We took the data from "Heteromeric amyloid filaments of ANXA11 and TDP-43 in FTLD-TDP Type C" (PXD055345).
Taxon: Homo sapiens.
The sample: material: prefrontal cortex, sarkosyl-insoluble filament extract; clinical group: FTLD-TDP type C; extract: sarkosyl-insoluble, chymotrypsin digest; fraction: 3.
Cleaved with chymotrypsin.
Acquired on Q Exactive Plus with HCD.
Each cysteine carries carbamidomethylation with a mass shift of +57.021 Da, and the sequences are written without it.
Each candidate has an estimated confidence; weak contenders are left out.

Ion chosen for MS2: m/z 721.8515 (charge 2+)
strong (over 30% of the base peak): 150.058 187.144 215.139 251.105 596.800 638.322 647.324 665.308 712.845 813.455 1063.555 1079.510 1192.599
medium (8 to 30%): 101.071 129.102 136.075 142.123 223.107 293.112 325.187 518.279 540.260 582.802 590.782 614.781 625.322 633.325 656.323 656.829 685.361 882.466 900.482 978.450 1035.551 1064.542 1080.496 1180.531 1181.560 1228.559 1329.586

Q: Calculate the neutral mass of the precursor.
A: 1441.688 Da [(m/z − 1.00728) × 2].

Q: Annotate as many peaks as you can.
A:
150.058  y1 +M
251.105  y2 +T
1228.559  y10
614.781  y10 2+
665.308  y11 2+ +T
215.139  b2 +IT
685.361  b6
813.455  b7 +K
900.482  b8 +S
1063.555  b9 +Y
1192.599  b10 +E
596.800  b10 2+
647.324  b11 2+ +T
325.187  b3-H2O
638.322  b11-H2O 2+
187.144  a2
1035.551  a9
712.845  parent-H2O 2+
293.112  int. YE
101.071  imm(Q)
136.075  imm(Y)

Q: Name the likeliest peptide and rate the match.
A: ITQARDKSYETM, 99%

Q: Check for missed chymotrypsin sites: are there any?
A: 1; cleavage was missed after Y9.

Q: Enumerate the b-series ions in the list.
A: b2, b6, b7, b8, b9, b10 and b11.